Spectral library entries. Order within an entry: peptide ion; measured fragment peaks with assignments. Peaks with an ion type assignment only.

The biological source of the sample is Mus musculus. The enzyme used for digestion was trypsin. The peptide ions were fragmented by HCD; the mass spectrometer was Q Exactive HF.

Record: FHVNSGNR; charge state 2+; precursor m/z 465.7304
158.093	2	y1-NH3
175.119	6	y1
209.140	10	HV-CO internal
237.134	8	HV internal
257.140	21	a2
265.128	1	y5-H2O^2
272.135	2	y2-NH3
285.135	72	b2
329.157	1	y3-NH3
346.185	2	y3
366.191	2	b3-H2O
383.190	2	y7-H2O^2
383.685	3	y7-NH3^2
384.203	11	b3
392.196	49	y7^2
416.191	2	y4-NH3
433.215	7	y4
456.726	2	p-H2O^2
457.219	3	p-NH3^2
529.249	1	y5-H2O
530.231	6	y5-NH3
547.259	52	y5
628.315	2	y6-H2O
629.303	4	y6-NH3
646.327	100	y6
783.383	4	y7
Confidence in the match: high, 99%